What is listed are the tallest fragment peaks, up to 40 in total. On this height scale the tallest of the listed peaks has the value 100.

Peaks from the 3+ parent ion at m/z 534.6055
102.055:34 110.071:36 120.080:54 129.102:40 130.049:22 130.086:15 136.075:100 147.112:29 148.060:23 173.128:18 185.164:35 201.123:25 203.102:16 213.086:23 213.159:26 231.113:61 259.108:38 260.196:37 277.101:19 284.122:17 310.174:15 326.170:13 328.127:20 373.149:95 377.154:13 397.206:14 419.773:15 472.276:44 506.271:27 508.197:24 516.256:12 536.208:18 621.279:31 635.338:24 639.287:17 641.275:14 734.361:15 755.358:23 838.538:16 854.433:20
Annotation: [(147.112, "y1"), (260.196, "y2"), (472.276, "y4"), (635.338, "y5"), (639.287, "b6"), (129.102, "y1-H2O"), (130.086, "y1-NH3"), (377.154, "b4-H2O"), (508.197, "b5-H2O"), (621.279, "b6-H2O"), (734.361, "b7-H2O"), (102.055, "a1"), (326.170, "int. PDL"), (110.071, "Imm-H"), (136.075, "Imm-Y")]
Sequence: EGAHMLLSQYPDLK (prob. 90%)
Elemental formula: C71H112N18O22S
Monoisotopic mass: 1600.7919 Da
Mass error: +1.7 ppm
Bonds covered: 5 of 13
Source protein: Carbohydrate kinase (GXM18_10585, A0ABX6J9F6)
Protein positions: 211-224
Taxon: Blautia producta
Precursor neutral mass: 1600.795 Da

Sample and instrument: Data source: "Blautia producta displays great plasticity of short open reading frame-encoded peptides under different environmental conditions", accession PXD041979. Sample organism: Blautia producta ATCC 27340 = DSM 2950. Sample conditions: strain: DSM 2950; genome: CP039126; material: cells; time: exponential phase; medium: YCFA; extract: low-molecular-weight fraction, basic depletion (ACN/TEAB). Proteolytic enzyme: trypsin. Acquired with HCD fragmentation.